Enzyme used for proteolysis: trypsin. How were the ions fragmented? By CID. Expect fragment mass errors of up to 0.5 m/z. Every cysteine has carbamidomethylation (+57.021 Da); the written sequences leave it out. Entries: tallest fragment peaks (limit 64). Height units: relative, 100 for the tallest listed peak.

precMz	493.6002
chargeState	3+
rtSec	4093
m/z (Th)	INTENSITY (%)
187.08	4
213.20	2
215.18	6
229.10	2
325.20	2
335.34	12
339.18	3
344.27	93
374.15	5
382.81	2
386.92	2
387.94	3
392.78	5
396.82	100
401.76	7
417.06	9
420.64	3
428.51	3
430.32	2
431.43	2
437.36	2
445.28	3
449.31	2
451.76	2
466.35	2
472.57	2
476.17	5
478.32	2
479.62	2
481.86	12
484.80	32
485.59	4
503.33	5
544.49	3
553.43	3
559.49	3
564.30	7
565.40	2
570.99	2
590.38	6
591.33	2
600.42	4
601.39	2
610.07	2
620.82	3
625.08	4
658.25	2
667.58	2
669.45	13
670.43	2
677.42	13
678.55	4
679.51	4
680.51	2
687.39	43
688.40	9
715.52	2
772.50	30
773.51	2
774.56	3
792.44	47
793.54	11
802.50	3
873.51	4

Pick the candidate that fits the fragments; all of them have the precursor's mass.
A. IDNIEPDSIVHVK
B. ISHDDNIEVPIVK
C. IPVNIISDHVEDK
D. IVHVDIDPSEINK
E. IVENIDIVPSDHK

D
Matched b and y ions stand at 3 for A, 2 for B, 1 for C, 17 for D and 1 for E.

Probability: 0.99
Fragment assignments: 503.33 = y4 | 590.38 = y5 | 687.39 = y6 | 344.27 = y6(2+) | 802.50 = y7 | 401.76 = y7(2+) | 213.20 = b2 | 449.31 = b4 | 564.30 = b5 | 677.42 = b6 | 339.18 = b6(2+) | 792.44 = b7 | 396.82 = b7(2+) | 445.28 = b8(2+) | 553.43 = b10(2+) | 669.45 = y6-H2O | 335.34 = y6-H2O(2+) | 417.06 = y11-H2O(3+) | 565.40 = b5 isotope | 591.33 = y5 isotope | 670.43 = y6-H2O isotope | 678.55 = b6 isotope | 688.40 = y6 isotope | 793.54 = b7 isotope